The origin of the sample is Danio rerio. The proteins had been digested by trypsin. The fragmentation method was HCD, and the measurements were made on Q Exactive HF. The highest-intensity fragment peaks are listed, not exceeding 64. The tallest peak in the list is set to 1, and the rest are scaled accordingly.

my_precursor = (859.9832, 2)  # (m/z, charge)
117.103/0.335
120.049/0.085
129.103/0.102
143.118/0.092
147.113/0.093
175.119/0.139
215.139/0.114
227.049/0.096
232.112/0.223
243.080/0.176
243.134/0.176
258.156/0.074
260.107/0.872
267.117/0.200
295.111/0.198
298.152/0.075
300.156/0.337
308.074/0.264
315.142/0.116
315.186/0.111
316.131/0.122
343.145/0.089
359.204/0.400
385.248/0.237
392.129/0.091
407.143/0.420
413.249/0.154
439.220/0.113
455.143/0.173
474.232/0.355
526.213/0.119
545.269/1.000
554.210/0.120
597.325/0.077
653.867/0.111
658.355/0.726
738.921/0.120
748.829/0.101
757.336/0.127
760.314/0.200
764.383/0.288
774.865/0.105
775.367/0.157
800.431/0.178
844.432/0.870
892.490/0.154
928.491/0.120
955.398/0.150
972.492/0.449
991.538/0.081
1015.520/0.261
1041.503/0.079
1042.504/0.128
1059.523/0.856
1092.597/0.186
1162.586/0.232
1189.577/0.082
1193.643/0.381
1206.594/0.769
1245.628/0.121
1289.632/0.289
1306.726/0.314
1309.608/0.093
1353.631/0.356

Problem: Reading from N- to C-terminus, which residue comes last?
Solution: That is lysine (K).

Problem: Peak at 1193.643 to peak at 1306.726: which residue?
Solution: The spacing comes out at 113.083. That corresponds to leucine or isoleucine (L/I), residue mass 113.084.

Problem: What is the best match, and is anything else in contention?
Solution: LEGIITTVKPLDYEK
Probability: 99%

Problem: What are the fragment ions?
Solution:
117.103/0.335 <?>
120.049/0.085 <?>
129.103/0.102 <y1-H2O>
143.118/0.092 <?>
147.113/0.093 <y1>
175.119/0.139 <?>
215.139/0.114 <a2>
227.049/0.096 <?>
232.112/0.223 <?>
243.080/0.176 <?>
243.134/0.176 <b2>
258.156/0.074 <?>
260.107/0.872 <?>
267.117/0.200 <?>
295.111/0.198 <?>
298.152/0.075 <?>
300.156/0.337 <b3>
308.074/0.264 <?>
315.142/0.116 <?>
315.186/0.111 <?>
316.131/0.122 <?>
343.145/0.089 <?>
359.204/0.400 <?>
385.248/0.237 <?>
392.129/0.091 <?>
407.143/0.420 <?>
413.249/0.154 <?>
439.220/0.113 <y3>
455.143/0.173 <?>
474.232/0.355 <?>
526.213/0.119 <?>
545.269/1.000 <?>
554.210/0.120 <?>
597.325/0.077 <y10^2>
653.867/0.111 <y11^2>
658.355/0.726 <?>
738.921/0.120 <y13^2>
748.829/0.101 <?>
757.336/0.127 <?>
760.314/0.200 <?>
764.383/0.288 <y6>
774.865/0.105 <?>
775.367/0.157 <?>
800.431/0.178 <?>
844.432/0.870 <?>
892.490/0.154 <?>
928.491/0.120 <?>
955.398/0.150 <?>
972.492/0.449 <?>
991.538/0.081 <y8>
1015.520/0.261 <?>
1041.503/0.079 <?>
1042.504/0.128 <?>
1059.523/0.856 <?>
1092.597/0.186 <y9>
1162.586/0.232 <?>
1189.577/0.082 <?>
1193.643/0.381 <y10>
1206.594/0.769 <?>
1245.628/0.121 <?>
1289.632/0.289 <?>
1306.726/0.314 <y11>
1309.608/0.093 <?>
1353.631/0.356 <?>

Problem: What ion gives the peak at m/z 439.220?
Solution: The identity of the m/z 439.220 peak is y3: the last 3 residues (YEK), charge 1+.